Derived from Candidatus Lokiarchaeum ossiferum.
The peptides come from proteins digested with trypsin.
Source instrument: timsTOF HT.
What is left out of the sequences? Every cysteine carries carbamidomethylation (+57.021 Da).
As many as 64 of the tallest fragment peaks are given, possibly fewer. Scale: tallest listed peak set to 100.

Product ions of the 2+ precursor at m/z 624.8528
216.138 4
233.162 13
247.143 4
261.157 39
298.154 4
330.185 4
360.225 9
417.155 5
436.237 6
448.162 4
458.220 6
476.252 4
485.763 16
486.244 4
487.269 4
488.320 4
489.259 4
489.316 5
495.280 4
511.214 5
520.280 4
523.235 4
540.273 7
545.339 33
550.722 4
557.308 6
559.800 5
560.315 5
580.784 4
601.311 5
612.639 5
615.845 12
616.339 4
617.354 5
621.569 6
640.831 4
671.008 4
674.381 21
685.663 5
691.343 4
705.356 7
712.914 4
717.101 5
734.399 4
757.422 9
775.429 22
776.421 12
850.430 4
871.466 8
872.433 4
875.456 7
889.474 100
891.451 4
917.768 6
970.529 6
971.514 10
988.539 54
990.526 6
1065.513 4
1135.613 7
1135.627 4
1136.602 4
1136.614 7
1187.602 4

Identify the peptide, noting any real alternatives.
1) IFVNTEGSILR - 0.99

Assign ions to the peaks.
- 233.162: a2
- 247.143: internal-FV
- 261.157: b2
- 360.225: b3
- 436.237: y8-H2O++
- 485.763: y9-H2O++
- 488.320: y4
- 545.339: y5
- 557.308: b5-H2O
- 559.800: y10-NH3++
- 615.845: precursor-H2O++
- 616.339: precursor-NH3++
- 674.381: y6
- 757.422: y7-H2O
- 775.429: y7
- 871.466: y8-H2O
- 872.433: y8-NH3
- 889.474: y8
- 970.529: y9-H2O
- 971.514: y9-NH3
- 988.539: y9
- 1135.613: y10
- 1136.614: y10 13C

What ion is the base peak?
That's y8 at m/z 889.474, in other words the last 8 residues (NTEGSILR), charge 1+.

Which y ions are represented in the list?
y4, y5, y6, y7, y8, y9 and y10.